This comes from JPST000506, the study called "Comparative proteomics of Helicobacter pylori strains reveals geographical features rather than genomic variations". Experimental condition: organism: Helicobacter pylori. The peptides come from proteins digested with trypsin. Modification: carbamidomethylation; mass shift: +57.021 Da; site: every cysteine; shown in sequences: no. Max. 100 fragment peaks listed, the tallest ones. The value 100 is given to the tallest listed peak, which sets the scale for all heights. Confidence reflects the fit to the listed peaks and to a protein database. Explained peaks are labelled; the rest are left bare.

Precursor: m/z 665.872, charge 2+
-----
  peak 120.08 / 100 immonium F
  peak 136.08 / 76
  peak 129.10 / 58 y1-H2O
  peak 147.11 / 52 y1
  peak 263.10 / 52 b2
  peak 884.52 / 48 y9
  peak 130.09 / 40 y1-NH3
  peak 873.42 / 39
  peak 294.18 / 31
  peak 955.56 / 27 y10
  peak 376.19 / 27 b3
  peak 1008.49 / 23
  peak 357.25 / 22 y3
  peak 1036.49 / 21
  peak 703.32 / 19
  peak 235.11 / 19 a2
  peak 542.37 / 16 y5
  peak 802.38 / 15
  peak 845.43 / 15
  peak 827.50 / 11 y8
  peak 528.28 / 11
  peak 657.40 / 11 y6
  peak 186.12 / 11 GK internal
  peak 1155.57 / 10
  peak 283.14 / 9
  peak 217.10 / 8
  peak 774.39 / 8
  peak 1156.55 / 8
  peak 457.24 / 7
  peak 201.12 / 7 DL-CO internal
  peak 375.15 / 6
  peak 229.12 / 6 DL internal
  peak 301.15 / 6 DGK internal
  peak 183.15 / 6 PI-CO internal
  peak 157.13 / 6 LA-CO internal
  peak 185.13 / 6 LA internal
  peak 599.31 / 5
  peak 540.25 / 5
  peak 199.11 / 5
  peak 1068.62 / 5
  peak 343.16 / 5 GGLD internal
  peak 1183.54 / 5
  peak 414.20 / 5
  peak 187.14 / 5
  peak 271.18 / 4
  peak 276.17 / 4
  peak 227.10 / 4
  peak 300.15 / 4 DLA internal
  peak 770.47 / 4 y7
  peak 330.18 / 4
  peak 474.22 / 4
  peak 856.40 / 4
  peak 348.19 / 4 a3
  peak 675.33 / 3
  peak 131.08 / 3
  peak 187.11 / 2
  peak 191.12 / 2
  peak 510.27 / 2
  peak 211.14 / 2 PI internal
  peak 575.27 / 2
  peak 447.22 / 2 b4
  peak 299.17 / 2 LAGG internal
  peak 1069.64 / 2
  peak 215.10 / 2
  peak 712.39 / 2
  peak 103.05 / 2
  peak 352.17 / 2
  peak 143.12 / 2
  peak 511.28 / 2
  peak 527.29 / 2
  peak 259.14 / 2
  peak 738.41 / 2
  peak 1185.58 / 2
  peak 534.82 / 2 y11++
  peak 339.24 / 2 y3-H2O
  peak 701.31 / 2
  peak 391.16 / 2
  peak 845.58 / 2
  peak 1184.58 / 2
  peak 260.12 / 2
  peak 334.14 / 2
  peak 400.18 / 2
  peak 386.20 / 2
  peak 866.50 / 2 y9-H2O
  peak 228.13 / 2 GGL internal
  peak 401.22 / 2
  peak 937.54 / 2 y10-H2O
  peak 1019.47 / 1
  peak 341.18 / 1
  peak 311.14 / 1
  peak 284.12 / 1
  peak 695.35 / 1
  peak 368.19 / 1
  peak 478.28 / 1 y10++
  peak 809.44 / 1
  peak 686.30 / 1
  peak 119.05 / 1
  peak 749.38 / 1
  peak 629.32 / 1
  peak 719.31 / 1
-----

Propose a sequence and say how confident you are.
FDLAGGLDGKPIK (prob. 0.99)

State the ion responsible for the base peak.
The signal at m/z 120.08 corresponds to immonium F, namely the immonium ion of phenylalanine.